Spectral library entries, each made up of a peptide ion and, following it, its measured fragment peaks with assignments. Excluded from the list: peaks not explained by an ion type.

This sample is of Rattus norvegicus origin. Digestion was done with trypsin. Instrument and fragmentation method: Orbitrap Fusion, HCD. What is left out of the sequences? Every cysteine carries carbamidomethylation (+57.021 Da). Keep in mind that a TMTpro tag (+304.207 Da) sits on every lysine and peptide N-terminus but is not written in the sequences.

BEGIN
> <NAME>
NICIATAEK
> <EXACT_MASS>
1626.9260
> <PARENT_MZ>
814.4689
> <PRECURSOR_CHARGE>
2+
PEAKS
1) 419.257  999 = b1
2) 451.320  627 = y1
3) 692.371  562 = b3
4) 305.214  463 = whole tag
5) 532.341  377 = b2
6) 823.483  339 = y5
7) 806.459  335 = y5-NH3
8) 805.456  316 = b4
9) 651.399  311 = y3
10) 877.496  302 = b5 isotope
11) 876.492  294 = b5
12) 580.362  271 = y2
13) 752.446  249 = y4
14) 504.346  240 = a2
15) 1096.605  216 = y7
16) 391.262  134 = a1
17) 977.540  133 = b6
18) 858.487  131 = b5-H2O
19) 664.376  113 = a3
20) 777.460  106 = a4
21) 274.122  70 = internal IC
22) 246.127  62 = internal IC-CO
END
Match confidence: 99%

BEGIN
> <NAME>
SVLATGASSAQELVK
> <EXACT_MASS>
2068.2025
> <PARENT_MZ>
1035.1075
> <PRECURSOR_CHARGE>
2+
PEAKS
1) 451.319  999 = y1
2) 392.246  472 = b1
3) 604.398  439 = b3
4) 491.314  432 = b2
5) 675.435  274 = b4
6) 305.214  270 = whole tag
7) 550.388  239 = y2
8) 904.542  236 = b7
9) 663.472  163 = y3
10) 776.483  152 = b5
11) 1406.743  141 = b12
12) 463.319  119 = a2
13) 991.572  119 = b8
14) 833.505  101 = b6
15) 1165.671  98 = y8
16) 792.514  90 = y4
17) 1293.729  87 = y10
18) 1149.639  79 = b10
19) 576.404  77 = a3
20) 1277.697  71 = b11
21) 920.572  69 = y5
22) 1465.810  69 = y12
23) 364.251  68 = a1
24) 473.303  68 = b2-H2O
25) 1394.779  59 = y11
26) 1519.823  57 = b13
27) 1060.595  56 = b9-H2O
28) 1578.899  50 = y13
29) 1131.629  49 = b10-H2O
30) 1618.897  47 = b14
31) 1026.101  40 = prec-H2O(2+)
32) 371.191  40 = internal QEL
33) 258.108  39 = internal QE
END
Match confidence: 99%

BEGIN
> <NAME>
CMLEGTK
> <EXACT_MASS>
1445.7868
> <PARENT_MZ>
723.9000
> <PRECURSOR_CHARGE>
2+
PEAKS
1) 465.244  999 = b1
2) 609.388  883 = y3
3) 596.285  795 = b2
4) 838.411  699 = b4
5) 451.319  662 = y1
6) 709.369  622 = b3
7) 305.214  577 = whole tag
8) 738.430  434 = y4
9) 437.250  282 = a1
10) 568.290  270 = a2
11) 552.367  252 = y2
12) 681.374  237 = a3
13) 851.514  233 = y5
14) 895.432  231 = b5
15) 982.554  207 = y6
16) 996.479  192 = b6
17) 810.416  147 = a4
18) 720.420  116 = y4-H2O
19) 968.484  85 = a6
20) 714.895  51 = prec-H2O(2+)
21) 591.377  44 = y3-H2O
22) 534.356  31 = y2-H2O
23) 978.472  31 = b6-H2O
END
Match confidence: 99%